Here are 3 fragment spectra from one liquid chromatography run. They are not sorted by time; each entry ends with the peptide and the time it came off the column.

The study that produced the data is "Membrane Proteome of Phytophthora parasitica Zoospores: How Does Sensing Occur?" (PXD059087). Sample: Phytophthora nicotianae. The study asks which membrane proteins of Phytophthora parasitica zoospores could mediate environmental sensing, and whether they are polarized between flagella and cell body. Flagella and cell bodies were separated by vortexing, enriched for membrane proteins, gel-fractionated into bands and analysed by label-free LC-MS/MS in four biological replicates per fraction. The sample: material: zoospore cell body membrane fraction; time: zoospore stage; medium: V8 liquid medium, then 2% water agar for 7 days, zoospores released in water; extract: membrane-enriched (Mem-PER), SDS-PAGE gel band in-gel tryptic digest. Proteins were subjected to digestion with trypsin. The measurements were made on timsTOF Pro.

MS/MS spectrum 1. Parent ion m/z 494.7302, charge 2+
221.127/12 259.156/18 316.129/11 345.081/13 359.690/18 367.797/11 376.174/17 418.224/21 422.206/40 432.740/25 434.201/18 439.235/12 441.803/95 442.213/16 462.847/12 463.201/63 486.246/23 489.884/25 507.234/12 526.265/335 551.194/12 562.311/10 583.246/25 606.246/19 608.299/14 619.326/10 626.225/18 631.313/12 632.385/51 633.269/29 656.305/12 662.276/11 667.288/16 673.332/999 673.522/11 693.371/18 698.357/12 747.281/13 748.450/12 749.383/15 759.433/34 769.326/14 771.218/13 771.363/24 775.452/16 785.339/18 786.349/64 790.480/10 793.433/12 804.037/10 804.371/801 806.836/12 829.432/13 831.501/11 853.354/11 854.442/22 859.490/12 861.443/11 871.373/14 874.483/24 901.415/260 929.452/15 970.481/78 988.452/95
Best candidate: SPMFSYTR
Probability correct: 99%
Fragment ions: 316.129 -> b3, 422.206 -> y3-NH3, 439.235 -> y3, 442.213 -> y7-H2O++, 463.201 -> b4, 526.265 -> y4, 656.305 -> y5-NH3, 673.332 -> y5, 786.349 -> y6-H2O, 804.371 -> y6, 901.415 -> y7, 988.452 -> parent
Recorded at 17.6 min

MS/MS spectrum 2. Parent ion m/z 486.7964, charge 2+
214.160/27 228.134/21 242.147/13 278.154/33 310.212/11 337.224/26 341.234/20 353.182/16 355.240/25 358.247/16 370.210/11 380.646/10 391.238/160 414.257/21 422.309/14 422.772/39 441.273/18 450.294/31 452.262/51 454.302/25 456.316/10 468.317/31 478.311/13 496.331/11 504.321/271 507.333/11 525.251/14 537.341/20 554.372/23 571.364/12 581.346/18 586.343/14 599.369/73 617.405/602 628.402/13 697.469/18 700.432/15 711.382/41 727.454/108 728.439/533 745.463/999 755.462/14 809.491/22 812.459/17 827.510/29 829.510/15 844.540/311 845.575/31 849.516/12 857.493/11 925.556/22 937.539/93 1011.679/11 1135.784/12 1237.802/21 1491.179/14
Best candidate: GAVQILLMK
Probability correct: 99%
Fragment ions: 228.134 -> b3, 278.154 -> y2, 391.238 -> y3, 414.257 -> y7-NH3++, 422.772 -> y7++, 454.302 -> int. VQIL, 468.317 -> int. QILL, 504.321 -> y4, 617.405 -> y5, 728.439 -> y6-NH3, 745.463 -> y6, 827.510 -> y7-NH3, 844.540 -> y7
Recorded at 30.3 min

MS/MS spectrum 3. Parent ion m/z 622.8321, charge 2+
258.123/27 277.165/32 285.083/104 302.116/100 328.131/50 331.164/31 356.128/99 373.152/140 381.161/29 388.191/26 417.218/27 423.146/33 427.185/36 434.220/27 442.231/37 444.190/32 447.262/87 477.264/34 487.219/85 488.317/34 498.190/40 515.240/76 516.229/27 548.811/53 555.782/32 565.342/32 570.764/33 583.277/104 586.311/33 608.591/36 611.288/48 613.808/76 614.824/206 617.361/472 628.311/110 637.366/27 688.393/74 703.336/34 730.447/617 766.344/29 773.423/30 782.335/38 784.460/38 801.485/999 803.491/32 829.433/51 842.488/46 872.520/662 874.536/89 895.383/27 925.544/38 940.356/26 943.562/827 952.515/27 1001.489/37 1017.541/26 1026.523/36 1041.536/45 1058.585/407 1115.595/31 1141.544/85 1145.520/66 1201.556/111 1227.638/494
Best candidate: WDAAAIGLNSVK
Probability correct: 99%
Fragment ions: 302.116 -> b2, 373.152 -> b3, 444.190 -> b4, 447.262 -> y4, 617.361 -> y6, 628.311 -> b6, 730.447 -> y7, 784.460 -> y8-NH3, 801.485 -> y8, 872.520 -> y9, 925.544 -> y10-H2O, 943.562 -> y10, 1058.585 -> y11
Recorded at 29.6 min